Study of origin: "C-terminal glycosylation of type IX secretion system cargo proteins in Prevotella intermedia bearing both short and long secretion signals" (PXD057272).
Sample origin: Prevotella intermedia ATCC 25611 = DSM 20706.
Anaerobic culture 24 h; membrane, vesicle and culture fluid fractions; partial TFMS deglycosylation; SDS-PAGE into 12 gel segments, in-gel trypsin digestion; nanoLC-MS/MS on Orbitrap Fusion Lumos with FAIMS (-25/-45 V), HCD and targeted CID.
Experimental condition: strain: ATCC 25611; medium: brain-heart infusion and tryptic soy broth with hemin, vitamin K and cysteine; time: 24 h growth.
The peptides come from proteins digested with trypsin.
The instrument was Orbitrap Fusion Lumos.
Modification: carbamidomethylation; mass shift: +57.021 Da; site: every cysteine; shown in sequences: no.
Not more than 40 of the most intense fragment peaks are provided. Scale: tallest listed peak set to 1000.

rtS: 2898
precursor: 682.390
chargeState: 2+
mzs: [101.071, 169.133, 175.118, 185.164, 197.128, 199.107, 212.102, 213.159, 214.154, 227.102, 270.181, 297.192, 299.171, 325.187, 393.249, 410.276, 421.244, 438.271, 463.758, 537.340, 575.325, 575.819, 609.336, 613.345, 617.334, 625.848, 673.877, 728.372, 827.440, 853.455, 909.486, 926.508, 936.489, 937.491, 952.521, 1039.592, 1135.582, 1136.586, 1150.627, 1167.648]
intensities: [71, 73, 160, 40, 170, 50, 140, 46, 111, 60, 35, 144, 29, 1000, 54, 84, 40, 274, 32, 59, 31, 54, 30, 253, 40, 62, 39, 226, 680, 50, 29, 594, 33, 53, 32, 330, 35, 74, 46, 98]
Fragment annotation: 175.118 is y1 | 613.345 is y4 | 728.372 is y5 | 827.440 is y6 | 926.508 is y7 | 463.758 is y7(2+) | 1039.592 is y8 | 1167.648 is y9 | 197.128 is b2 | 325.187 is b3 | 438.271 is b4 | 537.340 is b5 | 909.486 is y7-17 | 1150.627 is y9-17 | 575.325 is y9-18(2+) | 575.819 is y9-17(2+) | 421.244 is b4-17 | 169.133 is a2 | 297.192 is a3 | 410.276 is a4 | 673.877 is parent-17(2+) | 185.164 is int(LV-28) | 213.159 is int(LV) | 299.171 is int(GQL) | 101.071 is immonium Q
Possible peptides:
#1 (+26.02)-IGQLVVDYFKR, 0.45
#2 none of these, 0.55
Measured neutral mass: 1362.765 Da